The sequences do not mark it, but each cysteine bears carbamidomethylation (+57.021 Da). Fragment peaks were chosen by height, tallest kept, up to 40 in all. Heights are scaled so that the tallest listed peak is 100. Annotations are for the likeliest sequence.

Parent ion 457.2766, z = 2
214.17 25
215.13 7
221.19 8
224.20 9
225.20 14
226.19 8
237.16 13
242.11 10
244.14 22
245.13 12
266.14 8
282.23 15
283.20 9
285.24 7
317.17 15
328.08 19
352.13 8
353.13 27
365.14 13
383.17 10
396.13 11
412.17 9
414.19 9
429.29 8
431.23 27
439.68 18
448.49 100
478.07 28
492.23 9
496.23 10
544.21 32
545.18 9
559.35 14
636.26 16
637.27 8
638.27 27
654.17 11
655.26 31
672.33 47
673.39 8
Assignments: 317.17 = y3 +GLK | 431.23 = y4 +N | 544.21 = y5 +L | 672.33 = y6 +Q | 242.11 = b2 +QI | 414.19 = y4-NH3 | 352.13 = b3-H2O | 353.13 = b3-NH3 | 636.26 = b6-H2O | 214.17 = a2 | 448.49 = precursor-H2O++ | 545.18 = y5 13C | 673.39 = y6 13C
Likeliest peptide: QIQLNGLK (favoured, 65%) or QLQLNGLK (outside chance, 35%)
These differ only by I and L, which have the same mass.

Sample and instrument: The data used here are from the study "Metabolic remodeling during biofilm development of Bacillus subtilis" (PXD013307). Origin (species): Bacillus subtilis subsp. subtilis NCIB 3610 = ATCC 6051 = DSM 10. Sample details: strain: NCIB 3610; material: pellicle biofilm cells; time: 32 h. The digest was prepared with trypsin. Frag. method: HCD. MS2 resolution: low (0.5 m/z tolerance).